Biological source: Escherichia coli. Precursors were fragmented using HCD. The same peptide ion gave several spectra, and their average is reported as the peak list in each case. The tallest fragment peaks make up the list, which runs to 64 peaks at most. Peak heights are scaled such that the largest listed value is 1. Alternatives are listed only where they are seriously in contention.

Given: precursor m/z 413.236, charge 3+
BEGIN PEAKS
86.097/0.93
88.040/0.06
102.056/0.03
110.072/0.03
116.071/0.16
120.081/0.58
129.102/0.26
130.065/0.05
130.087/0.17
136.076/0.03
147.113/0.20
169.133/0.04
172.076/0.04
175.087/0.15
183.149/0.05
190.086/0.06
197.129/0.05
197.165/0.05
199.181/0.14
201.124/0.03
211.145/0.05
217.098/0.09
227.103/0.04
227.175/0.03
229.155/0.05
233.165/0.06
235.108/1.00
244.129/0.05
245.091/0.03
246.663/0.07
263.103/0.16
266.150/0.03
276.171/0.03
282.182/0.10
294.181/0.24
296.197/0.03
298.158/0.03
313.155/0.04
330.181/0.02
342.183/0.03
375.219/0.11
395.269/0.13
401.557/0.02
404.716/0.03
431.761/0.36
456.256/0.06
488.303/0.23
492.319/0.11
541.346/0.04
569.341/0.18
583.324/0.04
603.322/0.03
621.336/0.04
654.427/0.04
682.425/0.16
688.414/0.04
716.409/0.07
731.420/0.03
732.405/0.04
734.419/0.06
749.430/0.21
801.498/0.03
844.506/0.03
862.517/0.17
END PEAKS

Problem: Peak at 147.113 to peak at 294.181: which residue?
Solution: The spacing of 147.068 matches phenylalanine (F), whose residue mass is 147.068.

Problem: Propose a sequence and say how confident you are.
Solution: DFILGRLEFK - very high

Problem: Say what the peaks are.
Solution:
Imm-L/I	86.10
a1	88.04
Imm-E	102.06
Imm-F	120.08
y1-H2O	129.10
y1-NH3	130.09
y1	147.11
int(IL-CO)	199.18
int(IL)	227.18
a2	235.11
b2-H2O	245.09
b2	263.10
y2-H2O	276.17
y2	294.18
y6^2+	375.22
y7^2+	431.76
int(GRLE)	456.26
y8^2+	488.30
y6-H2O	731.42
y6-NH3	732.41
y6	749.43
y7-H2O	844.51
y7	862.52